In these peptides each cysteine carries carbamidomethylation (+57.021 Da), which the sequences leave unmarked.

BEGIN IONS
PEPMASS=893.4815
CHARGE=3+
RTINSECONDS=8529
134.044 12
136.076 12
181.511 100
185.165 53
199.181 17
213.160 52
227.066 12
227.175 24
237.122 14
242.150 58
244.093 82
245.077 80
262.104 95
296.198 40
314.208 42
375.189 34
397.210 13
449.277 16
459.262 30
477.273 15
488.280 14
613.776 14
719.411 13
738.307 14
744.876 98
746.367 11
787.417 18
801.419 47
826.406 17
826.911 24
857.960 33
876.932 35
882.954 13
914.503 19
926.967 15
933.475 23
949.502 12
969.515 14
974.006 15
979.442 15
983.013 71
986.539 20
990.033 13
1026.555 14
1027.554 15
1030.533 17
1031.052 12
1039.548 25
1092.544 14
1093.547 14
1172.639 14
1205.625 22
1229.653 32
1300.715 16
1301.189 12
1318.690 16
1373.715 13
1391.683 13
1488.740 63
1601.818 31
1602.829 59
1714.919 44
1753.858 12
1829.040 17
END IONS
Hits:
* IVTYPGELLLQGVHDDVDIILLQD - 90%
PTMs: none
Formula: C122H196N28O39
Neutral mass: 2677.423 Da
Residues whose order the peaks leave open: I1-V2, P5-L9, L10-D18
Annotated peaks:
m/z 134.044: y1
m/z 136.076: Imm-Y
m/z 185.165: a2
m/z 213.160: b2
m/z 244.093: y2-H2O
m/z 245.077: y2-NH3
m/z 262.104: y2
m/z 296.198: b3-H2O
m/z 314.208: b3
m/z 375.189: y3
m/z 397.210: int. PGEL
m/z 449.277: a4
m/z 459.262: b4-H2O
m/z 477.273: b4
m/z 488.280: y4
m/z 974.006: b18-H2O^2
m/z 983.013: b18^2
m/z 986.539: b9
m/z 1026.555: y9-NH3
m/z 1027.554: y9-NH3 iso1
m/z 1030.533: b19-H2O^2
m/z 1039.548: b19^2

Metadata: The sample comes from Homo sapiens. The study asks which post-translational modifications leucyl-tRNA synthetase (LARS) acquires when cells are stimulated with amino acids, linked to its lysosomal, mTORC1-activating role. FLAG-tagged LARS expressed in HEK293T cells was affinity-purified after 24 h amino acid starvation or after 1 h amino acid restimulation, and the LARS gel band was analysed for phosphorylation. The sample: strain: HEK293T; material: cells; genotype: overexpression of FLAG-tagged LARS; extract: anti-FLAG affinity purification, in-gel digest of LARS band. The digestion used trypsin. Acquisition was done on Orbitrap Eclipse.